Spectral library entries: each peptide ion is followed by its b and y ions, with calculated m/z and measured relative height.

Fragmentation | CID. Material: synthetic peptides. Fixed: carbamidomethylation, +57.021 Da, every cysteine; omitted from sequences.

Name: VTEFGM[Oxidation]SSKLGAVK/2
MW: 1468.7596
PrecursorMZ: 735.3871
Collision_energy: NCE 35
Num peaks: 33
246.181 6 y2
317.218 4 y3
330.166 6 b3
374.240 18 y4
395.245 1 y8(2+)
477.234 5 b4
487.324 22 y5
492.229 1 b9(2+)
497.273 9 y10(2+)
534.256 6 b5
548.771 2 b10(2+)
570.808 100 y11(2+)
577.282 4 b11(2+)
612.800 9 b12(2+)
615.419 14 y6
635.329 79 y12(2+)
662.334 7 b13(2+)
681.291 9 b6
685.853 72 y13(2+)
702.451 32 y7
768.323 4 b7
789.483 43 y8
855.355 4 b8
936.518 18 y9
983.450 8 b9
993.540 68 y10
1096.534 13 b10
1140.608 28 y11
1153.556 5 b11
1224.593 19 b12
1269.651 15 y12
1323.661 26 b13
1370.698 1 y13

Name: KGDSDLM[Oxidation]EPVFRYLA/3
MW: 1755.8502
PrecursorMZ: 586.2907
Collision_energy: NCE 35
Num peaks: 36
186.124 1 b2
203.139 2 y2
252.108 1 b5(2+)
301.151 1 b3
308.650 1 b6(2+)
335.190 1 y5(2+)
366.202 2 y3
382.168 14 b7(2+)
384.724 1 y6(2+)
388.183 1 b4
433.250 48 y7(2+)
446.689 28 b8(2+)
495.216 15 b9(2+)
497.771 7 y8(2+)
503.210 4 b5
522.303 8 y4
544.750 27 b10(2+)
571.289 2 y9(2+)
616.294 12 b6
618.284 7 b11(2+)
627.831 2 y10(2+)
669.372 37 y5
685.345 1 y11(2+)
696.335 15 b12(2+)
763.329 12 b7
768.440 10 y6
777.867 100 b13(2+)
786.374 1 y13(2+)
814.885 1 y14(2+)
834.409 95 b14(2+)
865.493 27 y7
892.372 32 b8
989.424 1 b9
994.536 4 y8
1088.493 1 b10
1254.655 1 y10

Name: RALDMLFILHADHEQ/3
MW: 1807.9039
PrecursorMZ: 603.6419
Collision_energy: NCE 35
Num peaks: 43
171.118 1 b3(2+)
207.093 1 y3(2+)
228.146 1 b2
264.606 1 y4(2+)
276.119 2 y2
294.152 1 b5(2+)
300.125 1 y5(2+)
341.230 1 b3
350.694 2 b6(2+)
368.654 6 y6(2+)
413.178 4 y3
424.228 8 b7(2+)
425.196 5 y7(2+)
456.257 11 b4
480.770 9 b8(2+)
481.738 8 y8(2+)
528.205 5 y4
537.312 5 b9(2+)
555.272 100 y9(2+)
587.297 8 b5
599.242 1 y5
605.842 2 b10(2+)
611.814 1 y10(2+)
641.360 11 b11(2+)
677.335 8 y11(2+)
698.874 38 b12(2+)
700.381 33 b6
734.848 2 y12(2+)
736.301 21 y6
767.403 49 b13(2+)
791.390 1 y13(2+)
826.909 1 y14(2+)
831.925 41 b14(2+)
847.449 28 b7
849.385 14 y7
960.534 19 b8
962.469 5 y8
1073.618 14 b9
1109.537 2 y9
1210.677 1 b10
1222.621 1 y10
1281.714 1 b11
1396.741 1 b12

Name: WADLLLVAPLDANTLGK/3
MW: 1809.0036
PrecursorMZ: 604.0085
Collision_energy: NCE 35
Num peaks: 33
204.134 8 y2
258.124 8 b2
302.177 1 y6(2+)
317.218 1 y3
359.690 1 y7(2+)
373.151 5 b3
416.232 1 y8(2+)
418.266 2 y4
464.759 71 y9(2+)
486.235 7 b4
500.277 36 y10(2+)
532.309 6 y5
599.319 1 b5
606.353 1 y12(2+)
662.895 3 y13(2+)
712.403 39 b6
718.373 9 y7
719.437 3 y14(2+)
776.951 9 y15(2+)
811.471 100 b7
812.469 55 y16(2+)
831.457 6 y8
882.508 73 b8
928.510 37 y9
979.561 2 b9
999.547 3 y10
1092.645 1 b10
1098.615 1 y11
1207.672 2 b11
1278.709 1 b12
1392.752 1 b13
1493.800 1 b14
1552.895 1 y15

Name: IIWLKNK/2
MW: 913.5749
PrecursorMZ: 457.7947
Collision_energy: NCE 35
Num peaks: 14
147.113 1 y1
227.175 16 b2
261.156 5 y2
344.711 28 y5(2+)
384.742 1 b6(2+)
389.251 6 y3
401.253 14 y6(2+)
413.255 7 b3
502.335 12 y4
526.339 3 b4
654.434 1 b5
688.414 100 y5
768.477 2 b6
801.498 5 y6

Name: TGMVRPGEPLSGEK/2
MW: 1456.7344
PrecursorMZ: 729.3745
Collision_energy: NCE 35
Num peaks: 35
276.155 1 y2
290.117 4 b3
333.177 10 y3
350.184 1 b7(2+)
380.198 1 y7(2+)
389.185 2 b4
414.705 1 b8(2+)
420.209 21 y4
457.235 1 y9(2+)
463.232 1 b9(2+)
519.774 1 b10(2+)
533.293 3 y5
535.285 6 y10(2+)
545.286 37 b5
563.290 2 b11(2+)
584.820 5 y11(2+)
591.800 2 b12(2+)
630.346 73 y6
642.339 2 b6
650.340 9 y12(2+)
656.322 4 b13(2+)
678.851 8 y13(2+)
699.361 6 b7
759.388 1 y7
816.410 2 y8
828.403 100 b8
913.463 54 y9
925.456 3 b9
1038.540 35 b10
1069.564 9 y10
1125.572 16 b11
1168.632 4 y11
1182.594 12 b12
1299.673 1 y12
1311.636 37 b13

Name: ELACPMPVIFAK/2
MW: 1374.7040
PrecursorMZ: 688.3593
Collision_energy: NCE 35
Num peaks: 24
218.150 1 y2
243.134 1 b2
314.171 2 b3
365.218 12 y3
403.236 1 y7(2+)
451.762 3 y8(2+)
474.202 10 b4
478.302 3 y4
531.777 22 y9(2+)
567.296 8 y10(2+)
571.254 1 b5
577.371 1 y5
623.838 1 y11(2+)
674.424 12 y6
702.295 2 b6
799.348 1 b7
805.464 2 y7
898.416 1 b8
902.517 100 y8
1011.500 4 b9
1062.547 10 y9
1133.585 6 y10
1158.569 1 b10
1229.606 1 b11

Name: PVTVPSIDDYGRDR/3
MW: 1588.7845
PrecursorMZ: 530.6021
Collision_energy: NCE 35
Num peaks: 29
175.119 1 y1
197.128 5 b2
252.138 1 y4(2+)
290.146 1 y2
298.176 3 b3
333.670 5 y5(2+)
391.183 2 y6(2+)
397.245 2 b4
446.247 1 y3
494.297 1 b5
503.268 1 y4
505.239 1 y8(2+)
548.755 1 y9(2+)
581.329 1 b6
597.281 24 y10(2+)
646.815 8 y11(2+)
666.332 1 y5
694.413 1 b7
697.339 100 y12(2+)
708.344 2 b13(2+)
746.873 5 y13(2+)
781.359 1 y6
809.440 1 b8
896.386 1 y7
924.467 1 b9
1009.470 1 y8
1087.531 1 b10
1096.502 1 y9
1193.555 1 y10

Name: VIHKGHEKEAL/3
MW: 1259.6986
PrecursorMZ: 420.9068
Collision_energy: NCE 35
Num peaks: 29
132.102 1 y1
203.139 1 y2
213.160 7 b2
230.642 1 y4(2+)
239.660 1 b4(2+)
268.171 1 b5(2+)
295.163 1 y5(2+)
332.182 1 y3
336.701 1 b6(2+)
350.219 22 b3
363.693 1 y6(2+)
392.203 1 y7(2+)
401.222 1 b7(2+)
456.251 6 y8(2+)
460.277 2 y4
465.269 1 b8(2+)
478.314 1 b4
524.780 100 y9(2+)
529.791 1 b9(2+)
535.335 1 b5
565.309 9 b10(2+)
581.322 11 y10(2+)
589.319 2 y5
672.394 1 b6
726.378 1 y6
783.400 2 y7
801.437 1 b7
911.495 1 y8
929.532 1 b8

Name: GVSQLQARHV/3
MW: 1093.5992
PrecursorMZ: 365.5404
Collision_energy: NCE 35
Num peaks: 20
118.086 1 y1
157.097 7 b2
206.127 1 y3(2+)
244.129 1 b3
255.145 1 y2
305.675 1 y5(2+)
362.217 1 y6(2+)
372.188 1 b4
411.246 1 y3
420.738 1 b8(2+)
426.246 2 y7(2+)
469.762 100 y8(2+)
482.283 1 y4
485.272 1 b5
489.267 1 b9(2+)
519.296 1 y9(2+)
610.342 1 y5
684.367 1 b7
723.426 1 y6
840.469 1 b8

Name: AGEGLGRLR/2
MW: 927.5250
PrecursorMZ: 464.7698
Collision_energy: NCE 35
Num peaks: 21
175.119 14 y1
251.166 2 y4(2+)
258.108 2 b3
288.203 11 y2
307.708 2 y5(2+)
315.130 6 b4
321.172 1 b7(2+)
336.219 100 y6(2+)
377.714 1 b8(2+)
400.741 14 y7(2+)
428.214 2 b5
429.251 9 y8(2+)
444.304 2 y3
485.235 10 b6
501.326 6 y4
614.410 2 y5
641.337 15 b7
671.431 2 y6
754.421 13 b8
800.474 1 y7
857.495 1 y8

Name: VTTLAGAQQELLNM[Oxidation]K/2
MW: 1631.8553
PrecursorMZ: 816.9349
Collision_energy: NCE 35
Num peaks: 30
294.148 8 y2
302.171 1 b3
408.191 59 y3
415.255 4 b4
486.292 12 b5
510.263 1 y8(2+)
521.275 35 y4
543.314 4 b6
574.292 2 y10(2+)
609.811 6 y11(2+)
614.351 10 b7
634.359 29 y5
666.353 15 y12(2+)
716.877 26 y13(2+)
742.409 13 b8
763.402 29 y6
767.401 5 y14(2+)
870.468 10 b9
891.460 25 y7
999.511 16 b10
1019.519 31 y8
1090.556 23 y9
1112.595 21 b11
1147.578 100 y10
1218.615 38 y11
1225.679 47 b12
1331.699 3 y12
1339.722 11 b13
1432.746 2 y13
1486.757 6 b14

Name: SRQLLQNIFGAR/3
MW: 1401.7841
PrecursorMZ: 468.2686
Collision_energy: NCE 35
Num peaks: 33
152.092 1 y3(2+)
175.119 1 y1
186.603 1 b3(2+)
225.627 5 y4(2+)
243.145 1 b4(2+)
244.140 1 b2
246.156 1 y2
282.169 2 y5(2+)
299.687 8 b5(2+)
303.178 22 y3
339.190 4 y6(2+)
363.716 18 b6(2+)
372.199 1 b3
403.219 9 y7(2+)
420.738 17 b7(2+)
450.246 100 y4
459.761 9 y8(2+)
477.280 54 b8(2+)
485.283 6 b4
516.303 1 y9(2+)
550.814 11 b9(2+)
563.330 7 y5
579.325 2 b10(2+)
580.333 2 y10(2+)
598.367 7 b5
614.844 1 b11(2+)
658.383 1 y11(2+)
677.373 13 y6
726.426 6 b6
805.432 3 y7
840.469 5 b7
918.516 1 y8
953.553 1 b8

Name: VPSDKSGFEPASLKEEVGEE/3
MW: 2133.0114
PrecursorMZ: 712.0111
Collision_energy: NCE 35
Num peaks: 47
264.145 1 b5(2+)
277.103 2 y2
284.160 1 b3
334.124 5 y3
336.172 1 b7(2+)
399.187 6 b4
410.190 2 y7(2+)
433.193 5 y4
474.227 5 b9(2+)
510.248 2 y9(2+)
522.753 3 b10(2+)
527.282 3 b5
545.767 2 y10(2+)
558.272 11 b11(2+)
562.235 4 y5
594.293 22 y11(2+)
601.788 6 b12(2+)
614.314 3 b6
658.330 13 b13(2+)
658.814 13 y12(2+)
671.336 3 b7
691.278 16 y6
722.378 4 b14(2+)
786.899 5 b15(2+)
804.375 9 y15(2+)
818.404 4 b8
819.373 13 y7
851.420 34 b16(2+)
868.423 14 y16(2+)
900.954 58 b17(2+)
925.936 5 y17(2+)
929.465 27 b18(2+)
932.457 10 y8
947.447 26 b9
969.452 44 y18(2+)
993.986 100 b19(2+)
1017.979 13 y19(2+)
1019.489 15 y9
1044.500 1 b10
1090.526 3 y10
1115.537 2 b11
1187.579 9 y11
1202.569 1 b12
1315.653 1 b13
1316.622 1 y12
1443.748 1 b14
1607.744 1 y15